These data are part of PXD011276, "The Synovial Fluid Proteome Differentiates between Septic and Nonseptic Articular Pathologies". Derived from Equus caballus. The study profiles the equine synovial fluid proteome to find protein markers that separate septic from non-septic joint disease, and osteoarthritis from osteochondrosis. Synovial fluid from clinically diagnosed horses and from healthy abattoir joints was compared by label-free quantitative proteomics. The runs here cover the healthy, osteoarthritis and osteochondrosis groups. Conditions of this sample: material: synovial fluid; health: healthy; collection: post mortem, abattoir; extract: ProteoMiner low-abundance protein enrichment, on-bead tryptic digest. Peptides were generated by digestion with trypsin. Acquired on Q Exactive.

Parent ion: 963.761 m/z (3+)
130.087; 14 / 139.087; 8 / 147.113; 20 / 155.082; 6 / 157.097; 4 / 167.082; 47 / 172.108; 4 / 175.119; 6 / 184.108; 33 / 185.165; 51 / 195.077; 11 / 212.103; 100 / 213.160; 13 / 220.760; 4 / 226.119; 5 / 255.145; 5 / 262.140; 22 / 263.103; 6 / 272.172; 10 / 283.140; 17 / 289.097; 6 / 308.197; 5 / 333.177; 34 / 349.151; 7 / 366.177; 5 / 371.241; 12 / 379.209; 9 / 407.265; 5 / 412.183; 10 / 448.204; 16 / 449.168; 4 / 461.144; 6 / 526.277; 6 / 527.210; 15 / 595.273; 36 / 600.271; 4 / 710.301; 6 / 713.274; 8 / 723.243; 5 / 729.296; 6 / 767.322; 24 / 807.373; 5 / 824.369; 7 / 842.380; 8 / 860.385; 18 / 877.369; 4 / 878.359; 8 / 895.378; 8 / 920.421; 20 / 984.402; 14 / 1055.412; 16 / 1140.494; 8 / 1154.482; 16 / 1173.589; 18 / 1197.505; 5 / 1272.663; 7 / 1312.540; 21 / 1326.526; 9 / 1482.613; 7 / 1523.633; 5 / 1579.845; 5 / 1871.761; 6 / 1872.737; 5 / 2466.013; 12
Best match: LVPNPGQEDADRDGVGDVC(cam)QGDFDADK
Est. probability: 99%
Calculated monoisotopic mass: 2888.2519 Da
Share of listed intensity explained: 44%
Bond coverage: 15 of 26
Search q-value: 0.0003
Measured neutral mass: 2888.261 Da
Residues the ladder does not order: L1-V2, P3-N4, P5-D11, R12-D13, G14-V15, G16-D17
Labelled peaks: 130.087: y_1-NH3 | 147.113: y_1 | 185.165: a_2 | 213.160: b_2 | 262.140: y_2 | 283.140: PGQ internal | 333.177: y_3 | 366.177: PNPG internal | 412.183: PGQE internal | 448.204: y_4 | 449.168: DFDA internal | 461.144: C(cam)QGD internal | 527.210: PGQED internal | 595.273: y_5 | 710.301: y_6 | 767.322: y_7 | 877.369: y_16^2 | 878.359: y_8-NH3 | 895.378: y_8 | 1055.412: y_9 | 1154.482: y_10 | 1326.526: y_12 | 1482.613: y_14 | 2466.013: y_23
Probably co-isolated: EESPPLVGQQSTVSDVPR/2 at m/z 962.99, with 175.119: y_1 | 272.172: y_2 | 371.241: y_3 | 1173.589: y_11 | 1272.663: y_12 | 1579.845: y_15